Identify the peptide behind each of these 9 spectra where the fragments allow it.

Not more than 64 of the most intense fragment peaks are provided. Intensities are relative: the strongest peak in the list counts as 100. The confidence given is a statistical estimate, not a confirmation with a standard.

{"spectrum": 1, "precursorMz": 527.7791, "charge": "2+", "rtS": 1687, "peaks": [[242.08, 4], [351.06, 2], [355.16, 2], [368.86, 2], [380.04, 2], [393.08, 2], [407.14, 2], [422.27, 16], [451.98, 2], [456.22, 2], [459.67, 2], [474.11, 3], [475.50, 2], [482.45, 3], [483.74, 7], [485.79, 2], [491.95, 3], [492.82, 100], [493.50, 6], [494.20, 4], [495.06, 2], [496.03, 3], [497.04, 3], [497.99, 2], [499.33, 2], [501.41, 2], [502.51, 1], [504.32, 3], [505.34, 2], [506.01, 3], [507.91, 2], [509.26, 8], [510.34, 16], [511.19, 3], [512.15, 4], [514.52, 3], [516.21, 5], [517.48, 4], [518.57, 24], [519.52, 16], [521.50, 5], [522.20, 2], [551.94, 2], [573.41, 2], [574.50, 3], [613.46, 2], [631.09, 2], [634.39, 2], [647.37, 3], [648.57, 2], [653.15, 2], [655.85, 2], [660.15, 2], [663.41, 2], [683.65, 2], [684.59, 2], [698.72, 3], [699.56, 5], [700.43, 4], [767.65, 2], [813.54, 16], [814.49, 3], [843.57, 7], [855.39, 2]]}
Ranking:
- LQLSEEEAK[+8.0142]	outside chance
Peak assignments: 613.46 y5, 813.54 y7, 242.08 b2, 518.57 precursor-18^2, 814.49 y7+i

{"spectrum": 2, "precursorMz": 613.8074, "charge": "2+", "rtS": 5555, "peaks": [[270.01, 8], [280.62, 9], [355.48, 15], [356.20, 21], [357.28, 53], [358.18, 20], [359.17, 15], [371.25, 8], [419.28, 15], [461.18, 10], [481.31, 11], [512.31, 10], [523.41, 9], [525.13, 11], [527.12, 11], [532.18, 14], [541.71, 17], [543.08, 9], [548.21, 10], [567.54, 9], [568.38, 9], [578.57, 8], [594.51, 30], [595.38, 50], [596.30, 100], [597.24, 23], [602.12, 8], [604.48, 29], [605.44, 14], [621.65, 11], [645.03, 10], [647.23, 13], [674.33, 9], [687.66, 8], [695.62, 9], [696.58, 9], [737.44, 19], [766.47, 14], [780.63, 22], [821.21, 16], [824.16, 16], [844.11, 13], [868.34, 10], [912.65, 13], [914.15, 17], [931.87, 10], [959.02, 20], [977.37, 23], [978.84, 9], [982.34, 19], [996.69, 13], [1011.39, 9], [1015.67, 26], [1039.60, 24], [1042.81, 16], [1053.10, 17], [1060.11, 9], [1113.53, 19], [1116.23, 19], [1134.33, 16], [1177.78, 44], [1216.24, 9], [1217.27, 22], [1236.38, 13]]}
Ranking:
- IAEFAFEYAR[+10.0083]	favoured
Peak assignments: 419.28 y3, 695.62 y5, 766.47 y6, 1042.81 y8 or b9

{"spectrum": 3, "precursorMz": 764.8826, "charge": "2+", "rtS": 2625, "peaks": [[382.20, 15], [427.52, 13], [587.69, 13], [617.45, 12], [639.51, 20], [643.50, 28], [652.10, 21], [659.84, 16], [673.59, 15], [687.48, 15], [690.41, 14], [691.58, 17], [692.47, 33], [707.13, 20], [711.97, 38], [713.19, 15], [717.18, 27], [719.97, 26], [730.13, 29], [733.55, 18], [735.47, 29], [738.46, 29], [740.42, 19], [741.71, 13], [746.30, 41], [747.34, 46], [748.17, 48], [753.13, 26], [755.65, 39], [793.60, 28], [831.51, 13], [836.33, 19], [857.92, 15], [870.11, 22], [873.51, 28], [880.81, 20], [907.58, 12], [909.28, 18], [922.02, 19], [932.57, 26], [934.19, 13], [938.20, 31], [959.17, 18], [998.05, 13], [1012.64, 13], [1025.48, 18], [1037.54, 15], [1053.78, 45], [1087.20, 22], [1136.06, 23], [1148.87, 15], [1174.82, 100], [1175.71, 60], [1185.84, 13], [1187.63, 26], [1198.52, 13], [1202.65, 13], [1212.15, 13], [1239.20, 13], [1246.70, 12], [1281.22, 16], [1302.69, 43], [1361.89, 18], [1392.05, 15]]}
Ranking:
- ILDDSDSNTSVVQK[+8.0142]	outside chance
Peak assignments: 382.20 y3, 1187.63 y11, 1302.69 y12, 652.10 y12^2, 746.30 b7, 1246.70 b12, 755.65 precursor-18^2

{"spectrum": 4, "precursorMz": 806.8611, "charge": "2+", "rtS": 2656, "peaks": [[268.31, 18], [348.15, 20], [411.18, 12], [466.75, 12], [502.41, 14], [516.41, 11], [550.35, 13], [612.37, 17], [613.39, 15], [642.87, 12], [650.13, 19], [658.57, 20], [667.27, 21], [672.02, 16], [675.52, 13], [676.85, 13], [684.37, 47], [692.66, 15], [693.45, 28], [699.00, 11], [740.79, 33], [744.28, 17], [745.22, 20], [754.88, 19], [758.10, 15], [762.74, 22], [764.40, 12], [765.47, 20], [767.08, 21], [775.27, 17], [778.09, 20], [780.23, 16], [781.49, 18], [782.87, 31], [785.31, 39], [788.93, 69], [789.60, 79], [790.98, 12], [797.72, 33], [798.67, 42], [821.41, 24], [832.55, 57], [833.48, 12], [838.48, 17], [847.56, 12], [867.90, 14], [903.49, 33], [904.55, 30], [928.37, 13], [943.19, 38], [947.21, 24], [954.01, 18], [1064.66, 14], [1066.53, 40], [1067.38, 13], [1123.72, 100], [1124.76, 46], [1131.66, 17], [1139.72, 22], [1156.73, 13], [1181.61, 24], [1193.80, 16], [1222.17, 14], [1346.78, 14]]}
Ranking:
- VEGFNYAGM[+15.9949]GNSTNK[+8.0142]	favoured
Peak assignments: 775.27 y7, 832.55 y8, 903.49 y9, 1066.53 y10, 781.49 b7, 838.48 b8, 1156.73 b11, 268.31 b3-18, 764.40 b7-17, 821.41 b8-17, 797.72 precursor-18^2, 833.48 y8+i, 1067.38 y10+i

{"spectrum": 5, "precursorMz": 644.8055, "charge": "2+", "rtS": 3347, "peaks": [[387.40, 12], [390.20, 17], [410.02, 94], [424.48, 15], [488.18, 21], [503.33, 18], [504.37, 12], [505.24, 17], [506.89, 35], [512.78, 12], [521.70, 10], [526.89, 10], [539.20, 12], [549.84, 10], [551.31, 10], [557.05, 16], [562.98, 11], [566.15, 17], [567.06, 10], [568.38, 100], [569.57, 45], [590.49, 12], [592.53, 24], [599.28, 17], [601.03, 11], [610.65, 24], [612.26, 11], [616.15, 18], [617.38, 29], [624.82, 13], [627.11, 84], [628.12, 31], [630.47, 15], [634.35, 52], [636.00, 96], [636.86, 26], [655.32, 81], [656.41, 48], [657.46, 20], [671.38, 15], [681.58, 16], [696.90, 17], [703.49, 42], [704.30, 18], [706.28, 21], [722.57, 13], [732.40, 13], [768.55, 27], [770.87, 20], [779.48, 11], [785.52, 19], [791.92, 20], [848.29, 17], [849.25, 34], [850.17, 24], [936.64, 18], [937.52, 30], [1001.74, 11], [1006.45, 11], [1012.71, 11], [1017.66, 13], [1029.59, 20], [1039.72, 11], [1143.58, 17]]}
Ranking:
- EFDELSPSAQR[+10.0083]	favoured
Peak assignments: 568.38 y5, 655.32 y6, 768.55 y7, 1012.71 y9, 506.89 y9^2, 634.35 b5, 503.33 b4-18, 636.00 precursor-18^2, 569.57 y5+i

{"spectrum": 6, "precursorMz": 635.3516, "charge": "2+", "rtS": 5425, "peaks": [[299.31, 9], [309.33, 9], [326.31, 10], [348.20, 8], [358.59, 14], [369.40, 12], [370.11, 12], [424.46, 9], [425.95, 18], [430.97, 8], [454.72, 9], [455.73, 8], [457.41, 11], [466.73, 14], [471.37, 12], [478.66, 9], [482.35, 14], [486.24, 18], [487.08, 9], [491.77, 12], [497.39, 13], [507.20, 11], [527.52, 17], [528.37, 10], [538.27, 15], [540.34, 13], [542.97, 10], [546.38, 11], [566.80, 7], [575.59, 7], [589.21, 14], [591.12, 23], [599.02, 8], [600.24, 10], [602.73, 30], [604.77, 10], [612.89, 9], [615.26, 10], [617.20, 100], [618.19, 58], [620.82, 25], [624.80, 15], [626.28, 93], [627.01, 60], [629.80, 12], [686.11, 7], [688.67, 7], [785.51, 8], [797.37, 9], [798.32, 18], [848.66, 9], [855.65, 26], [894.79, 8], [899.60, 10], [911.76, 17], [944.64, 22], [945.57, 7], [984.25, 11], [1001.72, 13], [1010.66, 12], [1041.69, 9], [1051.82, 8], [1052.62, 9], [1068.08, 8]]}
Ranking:
- GSDVIIM[+15.9949]LVGNK[+8.0142]	secure
Peak assignments: 326.31 y3, 538.27 y5, 911.76 y8, 1010.66 y9, 944.64 b9, 1001.72 b10, 309.33 y3-17, 894.79 y8-17, 626.28 precursor-18^2, 945.57 b9+i

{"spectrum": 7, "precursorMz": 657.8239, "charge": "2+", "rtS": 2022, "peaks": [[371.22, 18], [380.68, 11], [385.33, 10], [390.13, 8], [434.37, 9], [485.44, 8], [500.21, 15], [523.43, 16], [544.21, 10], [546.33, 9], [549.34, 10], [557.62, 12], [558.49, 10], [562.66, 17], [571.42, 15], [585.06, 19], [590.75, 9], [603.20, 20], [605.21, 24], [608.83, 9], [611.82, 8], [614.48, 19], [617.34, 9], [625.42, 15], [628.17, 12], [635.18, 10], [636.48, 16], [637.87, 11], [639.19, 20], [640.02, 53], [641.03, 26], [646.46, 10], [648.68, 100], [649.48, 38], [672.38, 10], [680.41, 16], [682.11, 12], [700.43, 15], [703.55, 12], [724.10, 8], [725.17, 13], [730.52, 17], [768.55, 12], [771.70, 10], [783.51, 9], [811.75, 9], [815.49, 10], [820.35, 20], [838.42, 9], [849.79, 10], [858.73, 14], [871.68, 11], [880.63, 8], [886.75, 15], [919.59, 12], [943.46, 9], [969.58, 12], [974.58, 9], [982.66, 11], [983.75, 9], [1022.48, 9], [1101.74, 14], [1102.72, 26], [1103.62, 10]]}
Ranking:
- LVESDAEADTVR[+10.0083]	secure
Peak assignments: 385.33 y3, 500.21 y4, 571.42 y5, 700.43 y6, 1102.72 y10, 544.21 b5, 815.49 b8, 648.68 precursor-18^2, 1103.62 y10+i

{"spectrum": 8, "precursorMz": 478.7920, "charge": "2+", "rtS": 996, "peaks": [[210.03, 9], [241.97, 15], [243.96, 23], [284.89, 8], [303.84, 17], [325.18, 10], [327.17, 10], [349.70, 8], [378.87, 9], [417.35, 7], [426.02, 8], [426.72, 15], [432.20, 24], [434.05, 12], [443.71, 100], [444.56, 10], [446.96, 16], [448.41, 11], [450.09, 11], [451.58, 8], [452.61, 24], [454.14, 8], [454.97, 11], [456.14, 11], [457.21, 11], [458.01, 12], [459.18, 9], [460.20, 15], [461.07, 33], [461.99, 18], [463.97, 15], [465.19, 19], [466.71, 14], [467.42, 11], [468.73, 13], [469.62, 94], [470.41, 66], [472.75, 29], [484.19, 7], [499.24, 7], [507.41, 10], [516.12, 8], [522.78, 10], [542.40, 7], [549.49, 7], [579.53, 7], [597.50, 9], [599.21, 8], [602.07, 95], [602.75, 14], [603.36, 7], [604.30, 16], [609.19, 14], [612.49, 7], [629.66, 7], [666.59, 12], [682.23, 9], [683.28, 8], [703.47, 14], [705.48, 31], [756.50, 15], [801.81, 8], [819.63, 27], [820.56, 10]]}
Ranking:
- HNGVVPVVK[+8.0142]	probable
Peak assignments: 549.49 y5, 705.48 y7, 819.63 y8, 507.41 b5, 604.30 b6, 703.47 b7, 469.62 precursor-18^2, 820.56 y8+i

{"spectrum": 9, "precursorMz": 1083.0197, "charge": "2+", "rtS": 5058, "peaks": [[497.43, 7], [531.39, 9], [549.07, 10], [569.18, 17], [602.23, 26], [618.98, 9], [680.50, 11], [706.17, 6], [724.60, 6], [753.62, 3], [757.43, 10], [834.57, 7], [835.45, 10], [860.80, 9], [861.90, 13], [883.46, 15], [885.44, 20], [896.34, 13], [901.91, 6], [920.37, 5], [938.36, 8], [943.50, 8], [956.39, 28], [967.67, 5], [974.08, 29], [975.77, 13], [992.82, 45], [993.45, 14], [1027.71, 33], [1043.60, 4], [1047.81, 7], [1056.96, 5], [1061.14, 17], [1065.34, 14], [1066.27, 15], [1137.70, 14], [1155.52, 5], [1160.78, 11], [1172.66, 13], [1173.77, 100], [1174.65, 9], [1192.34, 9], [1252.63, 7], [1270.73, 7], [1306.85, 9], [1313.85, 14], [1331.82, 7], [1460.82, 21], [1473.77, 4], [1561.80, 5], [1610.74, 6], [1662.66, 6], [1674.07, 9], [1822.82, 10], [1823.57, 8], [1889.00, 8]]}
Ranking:
- AASADSTTEGTPTDGFTVLSTK[+8.0142]	probable
Peak assignments: 860.80 y8, 975.77 y9, 1173.77 y11, 1331.82 y13, 1460.82 y14, 1561.80 y15, 1047.81 y21^2, 834.57 b9, 992.82 b11, 1610.74 b17, 1822.82 b19, 1313.85 y13-18, 1172.66 b13-18, 1174.65 y11+i

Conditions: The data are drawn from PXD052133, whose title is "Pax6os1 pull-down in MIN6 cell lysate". Organism(s): Mus musculus. Conditions of this sample: strain: MIN6; material: cell lysate; treatment: RNA pull-down; bait: Pax6os1 (heavy) mixed with Slc16a1 3' UTR control (light). Proteins were digested with trypsin. For these measurements the instrument was Orbitrap Fusion and fragmentation was done by CID. Fragment masses are of low resolution, good to about 0.5 m/z.